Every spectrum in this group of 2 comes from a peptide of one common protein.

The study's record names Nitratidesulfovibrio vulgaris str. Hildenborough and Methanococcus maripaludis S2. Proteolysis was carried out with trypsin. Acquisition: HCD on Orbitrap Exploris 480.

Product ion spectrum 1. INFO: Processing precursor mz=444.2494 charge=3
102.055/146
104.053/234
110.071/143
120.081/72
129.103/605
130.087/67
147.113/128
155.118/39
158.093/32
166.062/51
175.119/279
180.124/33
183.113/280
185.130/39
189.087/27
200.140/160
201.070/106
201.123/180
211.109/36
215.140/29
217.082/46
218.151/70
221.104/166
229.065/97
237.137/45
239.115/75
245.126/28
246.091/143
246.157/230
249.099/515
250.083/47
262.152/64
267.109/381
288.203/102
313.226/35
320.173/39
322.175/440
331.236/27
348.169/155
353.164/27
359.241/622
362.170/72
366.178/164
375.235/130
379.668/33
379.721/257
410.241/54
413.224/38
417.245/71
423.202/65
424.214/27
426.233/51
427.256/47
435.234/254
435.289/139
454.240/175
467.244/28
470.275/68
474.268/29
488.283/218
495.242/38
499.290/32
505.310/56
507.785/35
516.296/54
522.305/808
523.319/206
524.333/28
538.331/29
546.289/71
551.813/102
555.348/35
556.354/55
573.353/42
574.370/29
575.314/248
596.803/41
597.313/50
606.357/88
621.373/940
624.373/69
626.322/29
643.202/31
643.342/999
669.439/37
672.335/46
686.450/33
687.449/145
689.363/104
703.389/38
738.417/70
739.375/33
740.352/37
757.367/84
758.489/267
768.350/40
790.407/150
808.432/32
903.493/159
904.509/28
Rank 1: EVAKLTNSELAR
Estimated probability: 99%
What each peak is: 175.119 (y1 +R), 246.157 (y2 +A), 359.241 (y3 +L), 180.124 (y3 2+), 488.283 (y4 +E), 575.314 (y5 +S), 689.363 (y6 +N), 790.407 (y7 +T), 903.493 (y8 +L), 516.296 (y9 2+ +K), 551.813 (y10 2+ +A), 158.093 (y1-NH3), 470.275 (y4-H2O), 672.335 (y6-NH3), 507.785 (y9-NH3 2+), 211.109 (b2-H2O), 410.241 (b4-H2O), 624.373 (b6-H2O), 738.417 (b7-H2O), 413.224 (b8-H2O 2+), 102.055 (a1), 201.123 (a2)
Probable co-eluting peptide: KALEIIAK/2 at m/z 443.29, with 147.113 (y1), 200.140 (b2), 218.151 (y2), 313.226 (b3), 331.236 (y3), 555.348 (b5), 686.450 (y6)

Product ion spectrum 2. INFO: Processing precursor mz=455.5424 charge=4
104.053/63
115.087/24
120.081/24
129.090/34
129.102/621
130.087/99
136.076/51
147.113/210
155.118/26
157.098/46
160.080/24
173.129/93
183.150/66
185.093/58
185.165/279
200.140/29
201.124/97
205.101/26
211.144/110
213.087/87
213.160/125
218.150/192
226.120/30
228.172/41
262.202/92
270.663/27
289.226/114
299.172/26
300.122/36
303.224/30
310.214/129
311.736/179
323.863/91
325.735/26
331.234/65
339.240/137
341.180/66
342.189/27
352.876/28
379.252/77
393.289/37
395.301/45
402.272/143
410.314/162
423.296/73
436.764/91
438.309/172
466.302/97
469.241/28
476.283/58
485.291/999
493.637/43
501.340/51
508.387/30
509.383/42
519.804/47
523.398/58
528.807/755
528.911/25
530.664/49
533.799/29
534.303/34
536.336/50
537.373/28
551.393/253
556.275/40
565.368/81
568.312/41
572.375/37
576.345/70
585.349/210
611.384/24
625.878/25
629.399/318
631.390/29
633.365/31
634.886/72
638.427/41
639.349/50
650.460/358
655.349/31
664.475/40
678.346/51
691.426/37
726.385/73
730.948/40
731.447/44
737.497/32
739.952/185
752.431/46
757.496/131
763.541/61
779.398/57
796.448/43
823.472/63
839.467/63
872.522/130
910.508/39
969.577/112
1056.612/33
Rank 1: LVKPLVLSPDKGAVALAK
Estimated probability: 99%
What each peak is: 147.113 (y1 +K), 218.150 (y2 +A), 331.234 (y3 +L), 402.272 (y4 +A), 501.340 (y5 +V), 572.375 (y6 +A), 629.399 (y7 +G), 757.496 (y8 +K), 379.252 (y8 2+), 872.522 (y9 +D), 436.764 (y9 2+), 969.577 (y10 +P), 485.291 (y10 2+), 323.863 (y10 3+), 1056.612 (y11 +S), 528.807 (y11 2+), 352.876 (y11 3+), 585.349 (y12 2+ +L), 634.886 (y13 2+ +V), 691.426 (y14 2+ +L), 739.952 (y15 2+ +P), 493.637 (y15 3+), 536.336 (y16 3+ +K), 213.160 (b2 +LV), 438.309 (b4 +KP), 551.393 (b5 +L), 650.460 (b6 +V), 325.735 (b6 2+), 763.541 (b7 +L), 129.102 (y1-H2O), 130.087 (y1-NH3), 200.140 (y2-H2O), 201.124 (y2-NH3), 476.283 (y10-H2O 2+), 519.804 (y11-H2O 2+), 576.345 (y12-H2O 2+), 625.878 (y13-H2O 2+), 730.948 (y15-H2O 2+), 211.144 (b4-NH3 2+), 185.165 (a2), 410.314 (a4), 523.398 (a5), 157.098 (internal SP-CO), 185.093 (internal SP), 213.087 (internal PD), 228.172 (internal VK), 299.172 (internal GAVA), 300.122 (internal SPD), 310.214 (internal PLV), 339.240 (internal KPL), 341.180 (internal PDK), 423.296 (internal PLVL), 469.241 (internal PDKGA), 568.312 (internal PDKGAV), 731.447 (y15-H2O 2+ 13C)

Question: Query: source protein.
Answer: Ribose-phosphate pyrophosphokinase (prsA, Q6M061, Methanococcus maripaludis).

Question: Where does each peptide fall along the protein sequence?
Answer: EVAKLTNSELAR (15-26), LVKPLVLSPDKGAVALAK (154-171).

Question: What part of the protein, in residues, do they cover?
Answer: Out of 287 residues, 30; that is 10%.